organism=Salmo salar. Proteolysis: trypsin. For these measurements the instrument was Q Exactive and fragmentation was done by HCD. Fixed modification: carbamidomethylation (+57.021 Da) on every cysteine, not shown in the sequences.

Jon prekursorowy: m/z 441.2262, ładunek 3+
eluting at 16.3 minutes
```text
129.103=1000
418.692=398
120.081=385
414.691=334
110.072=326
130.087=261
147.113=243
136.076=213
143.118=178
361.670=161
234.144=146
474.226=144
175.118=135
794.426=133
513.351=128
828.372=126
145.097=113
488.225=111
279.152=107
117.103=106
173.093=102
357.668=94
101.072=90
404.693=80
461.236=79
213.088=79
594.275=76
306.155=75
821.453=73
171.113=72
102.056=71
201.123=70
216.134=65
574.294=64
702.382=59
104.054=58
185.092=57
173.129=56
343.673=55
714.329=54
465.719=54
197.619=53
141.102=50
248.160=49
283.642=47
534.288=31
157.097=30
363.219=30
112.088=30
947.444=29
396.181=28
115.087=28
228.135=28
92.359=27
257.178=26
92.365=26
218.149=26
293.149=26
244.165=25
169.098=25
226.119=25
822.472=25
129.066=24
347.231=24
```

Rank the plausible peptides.
HRQYENFISK
Assignment confidence: 99%

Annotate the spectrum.
101.072 = immonium Q | 102.056 = immonium E | 110.072 = immonium H | 112.088 = immonium R-NH3 | 120.081 = immonium F | 129.103 = y1-H2O | 130.087 = y1-NH3 | 136.076 = immonium Y | 147.113 = y1 | 216.134 = y2-H2O | 234.144 = y2 | 293.149 = b4(2+) | 347.231 = y3 | 357.668 = b5(2+) | 414.691 = b6(2+) | 488.225 = b7(2+) | 714.329 = b5 | 828.372 = b6

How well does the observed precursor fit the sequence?
Calculated m/z: 441.2264; error: -0.5 ppm.